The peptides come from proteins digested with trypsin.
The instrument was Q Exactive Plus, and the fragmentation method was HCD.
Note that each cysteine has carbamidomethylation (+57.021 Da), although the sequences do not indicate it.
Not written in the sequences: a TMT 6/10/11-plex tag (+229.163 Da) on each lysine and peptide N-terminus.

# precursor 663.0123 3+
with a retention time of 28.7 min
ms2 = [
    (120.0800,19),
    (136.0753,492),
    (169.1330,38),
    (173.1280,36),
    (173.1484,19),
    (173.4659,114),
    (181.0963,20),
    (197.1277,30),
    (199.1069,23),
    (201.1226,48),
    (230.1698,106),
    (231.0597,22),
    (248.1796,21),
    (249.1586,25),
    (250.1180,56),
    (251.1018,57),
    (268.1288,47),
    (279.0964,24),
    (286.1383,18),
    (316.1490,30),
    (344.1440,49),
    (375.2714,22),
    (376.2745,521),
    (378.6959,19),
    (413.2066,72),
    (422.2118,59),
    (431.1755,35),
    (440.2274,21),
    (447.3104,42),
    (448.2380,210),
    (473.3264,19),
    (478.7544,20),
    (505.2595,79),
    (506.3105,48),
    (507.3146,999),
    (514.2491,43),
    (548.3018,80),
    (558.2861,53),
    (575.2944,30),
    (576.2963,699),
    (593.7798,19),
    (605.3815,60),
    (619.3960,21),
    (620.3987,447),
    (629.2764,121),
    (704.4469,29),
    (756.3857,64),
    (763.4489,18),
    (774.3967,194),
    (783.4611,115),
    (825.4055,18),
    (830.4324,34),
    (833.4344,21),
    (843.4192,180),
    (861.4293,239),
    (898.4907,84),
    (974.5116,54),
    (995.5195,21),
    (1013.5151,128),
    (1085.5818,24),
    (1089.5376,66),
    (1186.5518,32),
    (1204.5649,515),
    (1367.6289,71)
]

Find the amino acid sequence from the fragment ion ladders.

Since the precursor at m/z 663.0123 has charge 3+, its neutral mass is 1986.015 Da.

y series from the C-terminal end, starting value H2O + H+ (19.018):
y1 376.2745: +357.2567 = K(+229.16)
y2 507.3146: +131.0401 = M
y3 620.3987: +113.0841 = L/I
y4 783.4611: +163.0624 = Y
y5 898.4907: +115.0296 = D
y6 1013.5151: +115.0244 = D
Delta (MH+ - last y): 973.51 = residues left unassigned

The b ladder begins at 1.007 (a proton) and is read from the N-terminus:
b(n) 448.2380: +447.2307 = a gap that could be A + M(+15.99), or M + S, after taking off the terminal +229.16
b(n) 505.2595: +57.0215 = G
b(n) 576.2963: +71.0368 = A
b(n) 774.3967: +198.1004 = a gap that could be P + T
b(n) 861.4293: +87.0326 = S
b(n) 974.5116: +113.0823 = L/I
b(n) 1089.5376: +115.0260 = D
b(n) 1204.5649: +115.0273 = D
b(n) 1367.6289: +163.0640 = Y
MH+ - H2O - last b ion: 601.38 = residues left unassigned

Together the steps give <447.2307>GA<198.1004>SLDDYLMK, with each open stretch written as its mass. Leu and Ile weigh the same, so both are written L.

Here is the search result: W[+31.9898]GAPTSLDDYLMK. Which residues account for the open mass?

[+229.1629]-W[+31.9898] accounts for the 447.2307 gap (calc. 447.232).
PT accounts for the 198.1004 gap (calc. 198.100).
Peptide mass: 1986.017 Da (calculated).

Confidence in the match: 0.90
Ions assigned:
136.0753	Y immonium
173.1280	internal SL-CO
181.0963	internal PT-H2O
199.1069	internal PT
201.1226	internal SL
230.1698	intact tag
231.0597	internal DD
251.1018	internal DY-CO
268.1288	internal PTS-H2O
279.0964	internal DY
286.1383	internal PTS
316.1490	internal SLD
344.1440	internal LDD
376.2745	y1
431.1755	internal SLDD
448.2380	b1
505.2595	b2
507.3146	y2
514.2491	internal PTSLD
548.3018	a3
558.2861	b3-H2O
576.2963	b3
620.3987	y3
629.2764	internal PTSLDD
756.3857	b5-H2O
774.3967	b5
783.4611	y4
833.4344	a6
843.4192	b6-H2O
861.4293	b6
898.4907	y5
974.5116	b7
1013.5151	y6
1089.5376	b8
1186.5518	b9-H2O
1204.5649	b9
1367.6289	b10